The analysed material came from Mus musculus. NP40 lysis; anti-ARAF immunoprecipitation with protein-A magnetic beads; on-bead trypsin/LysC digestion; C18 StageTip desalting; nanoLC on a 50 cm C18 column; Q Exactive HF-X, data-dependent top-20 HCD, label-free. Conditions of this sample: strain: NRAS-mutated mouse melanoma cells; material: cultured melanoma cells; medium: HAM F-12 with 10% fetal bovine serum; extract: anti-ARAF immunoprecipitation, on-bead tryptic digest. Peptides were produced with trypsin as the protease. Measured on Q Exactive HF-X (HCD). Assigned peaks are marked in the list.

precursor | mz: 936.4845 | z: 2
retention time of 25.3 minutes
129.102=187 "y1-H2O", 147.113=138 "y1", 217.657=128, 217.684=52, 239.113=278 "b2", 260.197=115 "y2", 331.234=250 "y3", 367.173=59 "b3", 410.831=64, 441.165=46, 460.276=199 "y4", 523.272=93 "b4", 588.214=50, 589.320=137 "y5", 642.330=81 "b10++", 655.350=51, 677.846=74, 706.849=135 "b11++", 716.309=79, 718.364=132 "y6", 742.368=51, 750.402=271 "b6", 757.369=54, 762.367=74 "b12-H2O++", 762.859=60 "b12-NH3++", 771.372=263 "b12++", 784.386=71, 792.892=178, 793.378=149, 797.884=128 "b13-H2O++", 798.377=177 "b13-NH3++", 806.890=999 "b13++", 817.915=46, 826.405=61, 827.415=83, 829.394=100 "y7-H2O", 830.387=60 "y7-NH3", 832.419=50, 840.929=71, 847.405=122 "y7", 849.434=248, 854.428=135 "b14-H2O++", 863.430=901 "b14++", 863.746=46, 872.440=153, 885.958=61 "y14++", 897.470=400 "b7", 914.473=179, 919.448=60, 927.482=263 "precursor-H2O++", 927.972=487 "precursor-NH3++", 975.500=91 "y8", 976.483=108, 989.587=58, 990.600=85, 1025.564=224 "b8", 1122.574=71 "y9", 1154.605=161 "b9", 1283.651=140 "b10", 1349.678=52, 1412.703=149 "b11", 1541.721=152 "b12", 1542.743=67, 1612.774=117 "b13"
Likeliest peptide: THQRQVFKEEEEAIK
Match confidence: confident
Modifications: none
Chemical formula: C81H130N24O27
Calculated monoisotopic mass: 1870.9537 Da
Precursor mass error: +0.4 ppm
Backbone bonds with an ion: 13 of 14
Protein match: E3 ubiquitin-protein ligase MYCBP2 (Mycbp2, Q7TPH6)
Residues: 4368-4382
Neutral mass: 1870.954 Da
Order not fixed by the main ion series: Q5-V6